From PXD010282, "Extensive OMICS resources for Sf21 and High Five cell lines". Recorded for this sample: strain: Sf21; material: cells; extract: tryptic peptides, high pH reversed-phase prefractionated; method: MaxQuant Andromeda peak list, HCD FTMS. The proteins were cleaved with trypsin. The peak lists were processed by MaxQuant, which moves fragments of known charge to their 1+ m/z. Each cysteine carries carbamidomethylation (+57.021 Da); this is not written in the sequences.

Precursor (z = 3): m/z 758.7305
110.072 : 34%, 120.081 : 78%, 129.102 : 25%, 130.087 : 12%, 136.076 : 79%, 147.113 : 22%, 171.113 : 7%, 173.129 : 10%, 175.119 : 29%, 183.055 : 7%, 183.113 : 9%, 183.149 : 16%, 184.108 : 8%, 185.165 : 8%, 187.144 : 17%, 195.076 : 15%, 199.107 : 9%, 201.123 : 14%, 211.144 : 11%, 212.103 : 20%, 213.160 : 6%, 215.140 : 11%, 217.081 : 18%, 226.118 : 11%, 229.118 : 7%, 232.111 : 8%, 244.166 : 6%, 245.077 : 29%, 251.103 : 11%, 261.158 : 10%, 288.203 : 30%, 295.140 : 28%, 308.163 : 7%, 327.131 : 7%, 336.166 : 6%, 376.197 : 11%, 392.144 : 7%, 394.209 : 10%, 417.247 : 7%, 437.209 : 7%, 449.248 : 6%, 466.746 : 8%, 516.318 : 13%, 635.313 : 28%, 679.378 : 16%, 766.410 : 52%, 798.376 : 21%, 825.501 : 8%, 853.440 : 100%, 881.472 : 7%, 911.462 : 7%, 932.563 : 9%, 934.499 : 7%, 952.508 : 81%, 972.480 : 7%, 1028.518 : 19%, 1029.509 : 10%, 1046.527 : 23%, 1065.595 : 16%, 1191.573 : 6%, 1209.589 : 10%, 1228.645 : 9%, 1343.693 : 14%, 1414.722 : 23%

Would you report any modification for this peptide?
No, none to report.

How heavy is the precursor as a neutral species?
2273.170 Da, found by subtracting 1.00728 from the m/z and multiplying the difference by 3.

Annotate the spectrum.
853.44 is y7 | 952.51 is y8 | 136.08 is imm. Y | 766.41 is y6 | 110.07 is imm. H | 288.20 is y2 | 175.12 is y1 | 295.14 is b3-H2O | 635.31 is int PTHLAD | 1046.53 is b10 | 1414.72 is y12 | 212.10 is b2 | 1028.52 is b10-H2O | 1065.60 is y9 | 679.38 is y5 | 195.08 is b2-NH3 | 201.12 is int TV | 1343.69 is y11 | 516.32 is y4 | 251.10 is int SY | 394.21 is b4-H2O | 1209.59 is b11 | 1029.51 is b10-NH3 | 173.13 is int TV-CO | 183.11 is int TV-H2O | 199.11 is int PT | 185.17 is int IV-CO | 184.11 is a2 | 417.25 is y3 | 229.12 is int VE | 171.11 is int PT-CO | 934.50 is y8-H2O | 213.16 is int IV | 1191.57 is b11-H2O | 449.25 is int PTHL | 336.17 is int PTH

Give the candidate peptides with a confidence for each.
NPTVPTHLADYIVSSYVELR
P(correct): 0.99

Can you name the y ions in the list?
y1, y2, y3, y4, y5, y6, y7, y8, y9, y11 and y12.

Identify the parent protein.
DNA replication licensing factor MCM7 (LOC118262492, A0A2H1V398, Spodoptera frugiperda), residues 570 to 589.

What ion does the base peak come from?
m/z 853.440: y7, the last 7 residues (SSYVELR), charge 1+.